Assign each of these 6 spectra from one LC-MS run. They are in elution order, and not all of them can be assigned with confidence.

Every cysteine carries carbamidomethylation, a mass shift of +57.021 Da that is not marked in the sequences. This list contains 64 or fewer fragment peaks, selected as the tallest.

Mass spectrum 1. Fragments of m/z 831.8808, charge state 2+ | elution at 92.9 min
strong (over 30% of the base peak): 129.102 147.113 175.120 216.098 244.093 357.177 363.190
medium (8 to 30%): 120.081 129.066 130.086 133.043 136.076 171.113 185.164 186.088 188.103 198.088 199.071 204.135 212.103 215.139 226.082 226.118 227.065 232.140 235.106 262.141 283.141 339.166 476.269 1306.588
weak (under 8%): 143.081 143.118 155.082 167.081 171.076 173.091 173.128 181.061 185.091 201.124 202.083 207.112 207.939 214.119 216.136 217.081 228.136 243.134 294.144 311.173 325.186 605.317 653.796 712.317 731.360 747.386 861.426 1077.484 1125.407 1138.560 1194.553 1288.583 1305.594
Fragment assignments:
| m/z | ion |
|---|---|
| 129.102 | y1-H2O |
| 130.086 | y1-NH3 |
| 143.081 | int AA |
| 147.113 | y1 |
| 186.088 | int NA |
| 199.071 | int TD-H2O |
| 215.139 | int IT |
| 216.098 | a2 |
| 217.081 | int TD |
| 226.082 | b2-H2O |
| 227.065 | b2-NH3 |
| 243.134 | int EI |
| 244.093 | b2 |
| 262.141 | y2 |
| 339.166 | b3-H2O |
| 357.177 | b3 |
| 363.190 | y3 |
| 476.269 | y4 |
| 605.317 | y5 |
| 653.796 | y12 2+ |
| 747.386 | y7 |
| 861.426 | y8 |
| 1288.583 | y12-H2O |
| 1306.588 | y12 |
Matches:
* QDLP[Oxidation]NAM[Oxidation]NAAEITDK, probability 70%
* other, probability 30%

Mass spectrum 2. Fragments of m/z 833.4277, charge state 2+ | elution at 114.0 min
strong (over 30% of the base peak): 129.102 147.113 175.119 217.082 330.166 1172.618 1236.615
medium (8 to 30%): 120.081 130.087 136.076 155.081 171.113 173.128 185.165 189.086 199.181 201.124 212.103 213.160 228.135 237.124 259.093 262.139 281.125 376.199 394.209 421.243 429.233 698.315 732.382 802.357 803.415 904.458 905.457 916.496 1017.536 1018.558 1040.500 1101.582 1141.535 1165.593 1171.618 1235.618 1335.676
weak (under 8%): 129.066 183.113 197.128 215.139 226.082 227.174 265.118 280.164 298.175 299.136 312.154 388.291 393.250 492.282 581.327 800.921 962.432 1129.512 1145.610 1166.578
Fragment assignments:
| m/z | ion |
|---|---|
| 129.102 | y1-H2O |
| 130.087 | y1-NH3 |
| 147.113 | y1 |
| 189.086 | a2 |
| 217.082 | b2 |
| 312.154 | b3-H2O |
| 330.166 | b3 |
| 388.291 | y3 |
| 429.233 | b4 |
| 904.458 | y7 |
| 905.457 | y7 13C |
| 1017.536 | y8 |
| 1129.512 | b10-H2O |
| 1171.618 | y10-CH4SO |
| 1172.618 | y10-CH4SO 13C |
| 1235.618 | y10 |
| 1236.615 | y10 13C |
Matches:
* SELVAM[Oxidation]LEEEELKK with an M+2 precursor, probability 99%

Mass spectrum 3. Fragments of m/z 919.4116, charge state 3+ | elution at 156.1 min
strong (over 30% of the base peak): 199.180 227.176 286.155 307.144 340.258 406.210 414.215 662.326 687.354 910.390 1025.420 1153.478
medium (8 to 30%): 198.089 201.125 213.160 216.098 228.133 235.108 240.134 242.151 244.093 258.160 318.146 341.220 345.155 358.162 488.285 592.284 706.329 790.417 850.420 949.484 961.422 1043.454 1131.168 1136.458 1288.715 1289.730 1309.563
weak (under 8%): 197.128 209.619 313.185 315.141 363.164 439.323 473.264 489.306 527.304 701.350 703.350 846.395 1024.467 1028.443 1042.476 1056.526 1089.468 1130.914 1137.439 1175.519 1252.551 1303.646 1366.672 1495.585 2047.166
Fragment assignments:
| m/z | ion |
|---|---|
| 244.093 | int GEG |
| 258.160 | a2 |
| 286.155 | b2 |
| 307.144 | y2 |
| 345.155 | y5-NH3 2+ |
| 406.210 | y3 |
| 414.215 | b3 |
| 527.304 | b4 |
| 592.284 | y4 |
| 706.329 | y5 |
| 846.395 | y7-CH4SO |
| 910.390 | y7 |
| 961.422 | y8-CH4SO |
| 1025.420 | y8 |
| 1042.476 | b9-H2O |
| 1043.454 | b9-NH3 |
| 1136.458 | y9-NH3 |
| 1153.478 | y9 |
| 1252.551 | y10 |
| 1309.563 | y11 |
Matches:
* VWQIQSCSALSGEGVQDGM[Oxidation]NWVCK with an M+1 precursor, probability 95%

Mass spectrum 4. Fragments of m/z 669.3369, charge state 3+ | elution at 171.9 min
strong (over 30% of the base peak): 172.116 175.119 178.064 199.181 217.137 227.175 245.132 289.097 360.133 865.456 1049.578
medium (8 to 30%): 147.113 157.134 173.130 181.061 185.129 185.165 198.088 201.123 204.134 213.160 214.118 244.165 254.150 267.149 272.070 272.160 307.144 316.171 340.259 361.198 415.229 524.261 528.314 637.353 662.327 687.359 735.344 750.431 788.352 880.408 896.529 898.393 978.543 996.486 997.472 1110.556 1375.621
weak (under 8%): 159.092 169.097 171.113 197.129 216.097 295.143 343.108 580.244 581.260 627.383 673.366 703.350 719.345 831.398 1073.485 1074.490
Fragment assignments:
| m/z | ion |
|---|---|
| 147.113 | y1 |
| 159.092 | immonium W |
| 217.137 | a2 |
| 245.132 | b2 |
| 254.150 | int ALS-H2O |
| 272.160 | int ALS |
| 307.144 | y2 |
| 316.171 | b3 |
| 524.261 | int HLSW |
| 662.327 | precursor-H2O 3+ |
| 735.344 | y12-H2O 2+ |
| 1073.485 | y8 |
| 1074.490 | y8 13C |
Matches:
* MIALSIDSVQDHLSWCK with an M+3 precursor, probability 60%
* other, probability 40%

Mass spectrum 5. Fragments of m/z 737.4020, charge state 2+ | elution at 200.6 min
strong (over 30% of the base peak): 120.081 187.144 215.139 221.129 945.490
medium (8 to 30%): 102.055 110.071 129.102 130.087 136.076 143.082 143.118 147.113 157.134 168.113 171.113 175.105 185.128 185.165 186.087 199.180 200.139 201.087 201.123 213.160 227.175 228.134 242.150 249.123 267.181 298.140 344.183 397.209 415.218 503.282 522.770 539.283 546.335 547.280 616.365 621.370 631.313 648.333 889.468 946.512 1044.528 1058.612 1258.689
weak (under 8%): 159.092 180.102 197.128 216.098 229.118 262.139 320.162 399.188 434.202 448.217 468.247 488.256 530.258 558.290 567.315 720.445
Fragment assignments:
| m/z | ion |
|---|---|
| 102.055 | immonium E |
| 120.081 | immonium F |
| 175.105 | y2 |
| 221.129 | a2 |
| 249.123 | b2 |
| 320.162 | b3 |
| 434.202 | b4 |
| 530.258 | b5-NH3 |
| 547.280 | b5 |
| 631.313 | b6-NH3 |
| 648.333 | b6 |
| 1044.528 | b10 |
Matches:
* TFANITPAEVAALVG, probability 90%

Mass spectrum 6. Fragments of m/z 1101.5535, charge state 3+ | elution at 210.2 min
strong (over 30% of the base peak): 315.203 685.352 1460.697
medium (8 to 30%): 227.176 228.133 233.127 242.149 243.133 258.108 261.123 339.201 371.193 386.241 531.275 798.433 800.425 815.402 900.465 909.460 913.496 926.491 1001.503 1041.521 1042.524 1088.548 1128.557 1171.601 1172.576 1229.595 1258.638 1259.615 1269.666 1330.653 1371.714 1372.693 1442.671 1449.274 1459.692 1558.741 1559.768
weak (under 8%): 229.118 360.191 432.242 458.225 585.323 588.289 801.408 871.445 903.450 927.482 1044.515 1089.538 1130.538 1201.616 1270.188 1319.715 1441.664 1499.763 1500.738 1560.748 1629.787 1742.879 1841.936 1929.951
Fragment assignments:
| m/z | ion |
|---|---|
| 229.118 | int VE |
| 242.149 | int QI |
| 243.133 | int IE |
| 315.203 | y3 |
| 339.201 | b3-H2O |
| 371.193 | int QIE |
| 386.241 | y4 |
| 458.225 | int ESQI |
| 585.323 | b5 |
| 588.289 | y6 |
| 685.352 | y7 |
| 798.433 | y8 |
| 800.425 | b7 |
| 815.402 | b14 2+ |
| 909.460 | y9-NH3 |
| 913.496 | b8 |
| 926.491 | y9 |
| 1041.521 | y10 |
| 1042.524 | b9 |
| 1128.557 | y11 |
| 1130.538 | b20 2+ |
| 1171.601 | b10 |
| 1229.595 | y12 |
| 1258.638 | b11 |
| 1330.653 | y13 |
| 1371.714 | b12 |
| 1441.664 | y14-H2O |
| 1442.671 | y14-NH3 |
| 1459.692 | y14 |
| 1460.697 | y14 13C |
| 1500.738 | b13 |
| 1558.741 | y15 |
| 1629.787 | b14 |
| 1742.879 | b15 |
| 1841.936 | b16 |
| 1929.951 | y18 |
Matches:
* IKDVESQIEESLQ[Deamidated]ELVETTSDQLPSDAPAK with an M+2 precursor, probability 65%
* IKDVESQ[Deamidated]IEESLQELVETTSDQLPSDAPAK with an M+2 precursor, probability 20%
* other, probability 15%

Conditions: Source species: Taeniopygia guttata. Sample conditions: run type: fraction series; extract: RIPA buffer protein extract, SDS-PAGE in-gel tryptic digest. Peptides were produced with trypsin as the protease. Fragment spectra were generated by HCD and measured on Q Exactive.